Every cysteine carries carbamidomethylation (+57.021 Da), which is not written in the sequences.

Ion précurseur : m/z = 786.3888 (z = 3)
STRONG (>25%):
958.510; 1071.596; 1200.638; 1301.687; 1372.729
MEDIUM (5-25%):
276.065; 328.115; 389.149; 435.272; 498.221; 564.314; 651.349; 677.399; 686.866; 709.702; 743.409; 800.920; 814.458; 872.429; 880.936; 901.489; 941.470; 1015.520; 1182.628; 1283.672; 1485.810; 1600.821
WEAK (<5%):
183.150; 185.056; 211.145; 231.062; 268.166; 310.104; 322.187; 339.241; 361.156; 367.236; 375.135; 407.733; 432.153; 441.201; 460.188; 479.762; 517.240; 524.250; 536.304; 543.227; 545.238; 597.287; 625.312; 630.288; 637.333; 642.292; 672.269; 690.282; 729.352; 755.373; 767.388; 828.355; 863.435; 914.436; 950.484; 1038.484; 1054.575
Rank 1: DDPLGVCDLATELGSHLELFR 99%
Mods: only the fixed ones; Monoisotopic mass: 2356.1369 Da; Precursor mass error: +3.2 ppm; Intensity explained: 92%; Organism: Toxoplasma gondii; Stretches of unproven order: F20-R21
Matched peaks:
183.15: internal PL-CO
211.15: internal PL
231.06: b2+
268.17: internal PLG
276.07: internal CD
310.10: b3-H2O+
322.19: y2+
328.12: b3+
367.24: internal PLGV
375.14: internal VCD
389.15: internal CDL
407.73: y6++
432.15: internal GVCD
435.27: y3+
441.20: b4+
460.19: internal CDLA
479.76: y8++
498.22: b5+
536.30: y9++
564.31: y4+
597.29: b6+
642.29: internal PLGVCD
651.35: y11++
677.40: y5+
686.87: y12++
709.70: y19+++
743.41: y13++
800.92: y14++
814.46: y6+
872.43: y15-NH3++
880.94: y15++
901.49: y7+
958.51: y8+
1015.52: y18++
1054.58: y9-NH3+
1071.60: y9+
1182.63: y10-H2O+
1200.64: y10+
1283.67: y11-H2O+
1301.69: y11+
1372.73: y12+
1485.81: y13+

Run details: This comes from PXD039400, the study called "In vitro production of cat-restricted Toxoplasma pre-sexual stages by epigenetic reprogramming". Species in the dataset: Homo sapiens and Toxoplasma gondii RH. Recorded for this sample: strain: RH AP2XII-1 mAID / AP2XI-2 mAID; material: infected human foreskin fibroblast cells; genotype: AP2XII-1 and AP2XI-2 conditional double knockdown (auxin-inducible degron); treatment: indole-3-acetic acid (AP2 depletion); time: 48 h; medium: DMEM with 10% fetal bovine serum. Enzyme: trypsin. The instrument was Q Exactive HF.